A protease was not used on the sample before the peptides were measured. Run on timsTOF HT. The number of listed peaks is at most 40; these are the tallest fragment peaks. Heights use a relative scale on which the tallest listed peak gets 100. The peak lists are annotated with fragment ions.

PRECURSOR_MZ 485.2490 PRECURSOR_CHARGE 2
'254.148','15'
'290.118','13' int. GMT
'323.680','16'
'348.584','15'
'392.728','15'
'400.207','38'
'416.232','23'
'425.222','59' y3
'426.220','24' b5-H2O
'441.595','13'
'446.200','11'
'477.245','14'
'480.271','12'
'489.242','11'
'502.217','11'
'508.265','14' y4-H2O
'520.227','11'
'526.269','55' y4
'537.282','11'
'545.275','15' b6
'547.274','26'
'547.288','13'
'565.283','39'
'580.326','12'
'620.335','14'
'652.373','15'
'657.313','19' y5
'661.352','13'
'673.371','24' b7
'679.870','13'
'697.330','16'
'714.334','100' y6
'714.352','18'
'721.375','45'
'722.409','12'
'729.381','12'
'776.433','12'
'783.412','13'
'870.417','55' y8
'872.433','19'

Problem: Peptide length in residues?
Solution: Residue count: 9.

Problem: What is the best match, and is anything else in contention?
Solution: VGVGMTKFM
Confidence: high, 99%

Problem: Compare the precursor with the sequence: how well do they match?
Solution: The theoretical value, m/z 485.2484, yields a relative error of +1.1 ppm.

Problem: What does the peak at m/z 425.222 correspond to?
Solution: m/z 425.222 corresponds to y3, i.e. the last 3 residues (KFM), charge 1+.

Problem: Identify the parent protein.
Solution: Sterol carrier protein 2 (Scp2, P32020), residues 17 to 25.